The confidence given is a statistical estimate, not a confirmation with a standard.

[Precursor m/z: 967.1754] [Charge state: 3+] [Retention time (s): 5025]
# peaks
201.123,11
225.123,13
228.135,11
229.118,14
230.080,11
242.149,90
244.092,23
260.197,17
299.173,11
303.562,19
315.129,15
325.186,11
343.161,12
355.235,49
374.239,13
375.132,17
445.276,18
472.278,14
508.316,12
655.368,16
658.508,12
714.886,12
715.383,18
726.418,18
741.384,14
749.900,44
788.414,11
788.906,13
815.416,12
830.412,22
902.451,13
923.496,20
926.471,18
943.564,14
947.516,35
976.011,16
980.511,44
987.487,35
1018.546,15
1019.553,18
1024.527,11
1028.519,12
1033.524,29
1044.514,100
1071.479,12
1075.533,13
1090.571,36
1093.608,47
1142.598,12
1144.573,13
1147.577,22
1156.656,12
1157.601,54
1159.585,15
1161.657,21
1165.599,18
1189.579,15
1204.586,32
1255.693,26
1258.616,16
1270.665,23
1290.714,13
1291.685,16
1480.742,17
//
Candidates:
- IQLISNMLDKVNEMIIGGGM[Oxidation]AFTFLK: confident
Mods: oxidation on M20; Explained intensity: 46%; Precursor neutral mass: 2898.504 Da; Order not fixed by the main ion series: I1-Q2, I4-K10, N12-E13, G18-M20, T23-F24, L25-K26
Fragment matches: {"260.197": "y2 +LK", "508.316": "y4 +TF", "655.368": "y5 +F", "726.418": "y6 +A", "987.487": "y9 +GGM[Oxidation]", "1044.514": "y10 +G", "1157.601": "y11 +I", "1270.665": "y12 +I", "242.149": "b2 +IQ", "355.235": "b3 +L", "1156.656": "b10", "1255.693": "b11 +V", "749.900": "b13^2 +NE", "815.416": "b14^2 +M", "923.496": "y9-64", "1093.608": "y11-64", "225.123": "b2-17", "741.384": "b13-17^2", "228.135": "int IGG", "343.161": "int VNE", "375.132": "int NEM"}

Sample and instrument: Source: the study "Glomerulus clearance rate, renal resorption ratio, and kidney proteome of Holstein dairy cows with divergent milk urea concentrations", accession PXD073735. Taxonomy: Bos taurus. Conditions of this sample: strain: German Holstein; material: kidney cortex and medulla; medium: total mixed ration, 15% crude protein. Protein digestion was performed with trypsin. For these measurements the instrument was Q Exactive HF.